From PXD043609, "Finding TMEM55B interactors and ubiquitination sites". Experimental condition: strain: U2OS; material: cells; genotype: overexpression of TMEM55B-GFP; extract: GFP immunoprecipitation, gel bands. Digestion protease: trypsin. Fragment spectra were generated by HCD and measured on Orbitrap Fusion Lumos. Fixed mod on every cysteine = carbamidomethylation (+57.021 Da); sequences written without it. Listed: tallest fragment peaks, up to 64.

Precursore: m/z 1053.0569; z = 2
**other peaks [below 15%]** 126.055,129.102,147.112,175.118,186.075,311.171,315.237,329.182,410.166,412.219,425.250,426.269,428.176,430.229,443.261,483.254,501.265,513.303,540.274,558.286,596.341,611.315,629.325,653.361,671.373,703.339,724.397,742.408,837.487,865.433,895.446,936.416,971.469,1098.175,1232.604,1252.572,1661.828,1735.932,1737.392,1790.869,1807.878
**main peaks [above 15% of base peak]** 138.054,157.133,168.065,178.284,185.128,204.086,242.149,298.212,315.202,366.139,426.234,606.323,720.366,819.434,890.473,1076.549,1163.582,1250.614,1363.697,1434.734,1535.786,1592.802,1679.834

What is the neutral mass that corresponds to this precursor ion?
A neutral mass of 2104.099 Da follows from (m/z − 1.00728) × 2.

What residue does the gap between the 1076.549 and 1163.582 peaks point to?
The spacing comes out at 87.033. That corresponds to serine (S), residue mass 87.032.

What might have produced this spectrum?
AIIQSGTALSSWAVNYQPAK
Assignment confidence: very high, 99%
Could also be: -

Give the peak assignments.
147.112 -> y1, 315.202 -> y3, 443.261 -> y4, 606.323 -> y5, 720.366 -> y6, 819.434 -> y7, 890.473 -> y8, 1076.549 -> y9, 1163.582 -> y10, 1250.614 -> y11, 1363.697 -> y12, 1434.734 -> y13, 1535.786 -> y14, 1592.802 -> y15, 1679.834 -> y16, 1807.878 -> y17, 185.128 -> b2, 298.212 -> b3, 426.269 -> b4, 513.303 -> b5, 671.373 -> b7, 742.408 -> b8, 129.102 -> y1-H2O, 425.250 -> y4-H2O, 426.234 -> y4-NH3, 703.339 -> y6-NH3, 1232.604 -> y11-H2O, 1661.828 -> y16-H2O, 1790.869 -> y17-NH3, 895.446 -> y17-H2O++, 653.361 -> b7-H2O, 724.397 -> b8-H2O, 837.487 -> b9-H2O, 157.133 -> a2, 242.149 -> IQ internal, 311.171 -> IQS-H2O internal, 329.182 -> IQS internal

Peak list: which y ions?
y1, y3, y4, y5, y6, y7, y8, y9, y10, y11, y12, y13, y14, y15, y16 and y17.

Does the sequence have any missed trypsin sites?
None present.